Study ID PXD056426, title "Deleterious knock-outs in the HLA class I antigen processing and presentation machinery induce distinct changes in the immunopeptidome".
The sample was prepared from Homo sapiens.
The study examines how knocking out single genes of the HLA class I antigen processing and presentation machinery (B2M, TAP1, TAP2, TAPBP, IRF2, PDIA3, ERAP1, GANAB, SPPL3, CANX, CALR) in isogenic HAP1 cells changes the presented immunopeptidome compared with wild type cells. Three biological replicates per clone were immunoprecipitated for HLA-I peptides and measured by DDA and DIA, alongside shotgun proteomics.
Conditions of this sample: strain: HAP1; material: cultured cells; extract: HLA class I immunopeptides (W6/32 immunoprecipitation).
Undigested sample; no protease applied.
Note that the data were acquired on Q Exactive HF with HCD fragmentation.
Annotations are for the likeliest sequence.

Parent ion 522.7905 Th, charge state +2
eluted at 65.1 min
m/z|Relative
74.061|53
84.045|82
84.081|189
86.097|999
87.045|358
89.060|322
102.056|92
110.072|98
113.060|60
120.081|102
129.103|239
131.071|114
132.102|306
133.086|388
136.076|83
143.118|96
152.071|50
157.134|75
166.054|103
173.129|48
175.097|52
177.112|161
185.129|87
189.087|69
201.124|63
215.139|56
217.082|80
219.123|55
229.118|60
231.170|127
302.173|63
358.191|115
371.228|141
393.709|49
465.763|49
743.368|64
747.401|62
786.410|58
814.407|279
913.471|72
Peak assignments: 132.102 y1; 231.170 y2; 217.082 b2; 743.368 b6; 814.407 b7; 913.471 b8; 189.087 a2; 786.410 a7; 84.045 immonium E-H2O; 86.097 immonium L/I; 102.056 immonium E
Leading candidate: SEERQLAVL (firm)
Modified residues: none
Chemical formula: C44H77N13O16
Share of listed intensity explained: 40%
Bond coverage: 4 of 8
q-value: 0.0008
From protein: Ubiquitin-protein ligase E3C (UBE3C, Q15386)
Residues: 678-686
Taxon: Homo sapiens
Precursor neutral mass: 1043.566 Da